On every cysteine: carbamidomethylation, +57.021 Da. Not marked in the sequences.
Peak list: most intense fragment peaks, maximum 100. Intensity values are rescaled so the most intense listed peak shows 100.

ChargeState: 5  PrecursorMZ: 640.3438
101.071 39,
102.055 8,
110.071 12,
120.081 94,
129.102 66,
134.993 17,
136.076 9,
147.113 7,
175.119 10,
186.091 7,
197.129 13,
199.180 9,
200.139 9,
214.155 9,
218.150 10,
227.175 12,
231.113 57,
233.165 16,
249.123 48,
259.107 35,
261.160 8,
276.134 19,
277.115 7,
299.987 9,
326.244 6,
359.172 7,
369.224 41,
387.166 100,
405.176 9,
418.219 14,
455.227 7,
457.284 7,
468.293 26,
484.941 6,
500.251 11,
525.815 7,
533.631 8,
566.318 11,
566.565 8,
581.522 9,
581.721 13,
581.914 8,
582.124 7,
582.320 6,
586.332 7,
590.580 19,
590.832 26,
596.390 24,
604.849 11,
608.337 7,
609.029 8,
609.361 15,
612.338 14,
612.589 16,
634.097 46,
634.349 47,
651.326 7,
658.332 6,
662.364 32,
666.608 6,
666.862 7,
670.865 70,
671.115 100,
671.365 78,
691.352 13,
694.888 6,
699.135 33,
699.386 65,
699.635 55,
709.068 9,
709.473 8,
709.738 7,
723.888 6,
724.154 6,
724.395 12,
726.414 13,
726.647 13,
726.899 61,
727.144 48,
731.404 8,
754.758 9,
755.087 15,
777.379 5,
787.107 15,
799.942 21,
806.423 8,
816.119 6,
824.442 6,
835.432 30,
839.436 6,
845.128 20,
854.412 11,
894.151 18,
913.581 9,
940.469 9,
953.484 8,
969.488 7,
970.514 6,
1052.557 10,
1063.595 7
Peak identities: b3-H2O+ = 387.17, F immonium = 120.08, a2+ = 249.12, y3+ = 369.22, Q immonium = 101.07, b2-H2O+ = 259.11, y12++ = 662.36, y4+ = 468.29, y5+ = 596.39, y14++ = 799.94, y23+++ = 845.13, y24+++ = 894.15, y20+++ isotope = 755.09, y16+++ isotope = 609.36, y21+++ = 787.11, y13++ = 726.41, H immonium = 110.07, y11++ = 604.85, b4-H2O+ = 500.25, y1+ = 175.12, b3+ = 405.18, y20+++ = 754.76, y19+++ = 709.07, y6+ = 709.47, y16+++ = 609.03, a1+ = 102.06, y14+++ = 533.63, y9++ = 525.82, y8++ = 457.28, b2+ = 277.12, y22+++ = 816.12
Potential peptides:
1) EFQLFSSPHGKDLLFKDSAHGFLKVPPR (0.99)
Modified residues: none
Calculated mass: 3196.6822 Da
Explained intensity: 35%
Backbone bonds with an ion: 20 of 27
From protein: Serotransferrin (TF, P02787)
Precursor neutral mass: 3196.683 Da
Order taken from the database: E1-F2, G10-D12, S18-A19, G21-F22

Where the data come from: Sample species: Homo sapiens. Experimental condition: run type: fraction series; material: ureter tissue; clinical group: healthy; extract: whole tissue protein extract, OFFGel isoelectric focusing prefractionation, tryptic digest; method: Q Exactive, 120 min reversed-phase gradient, DDA; fraction: OFFGel fraction 7. Digestion: trypsin. Ions fragmented via HCD.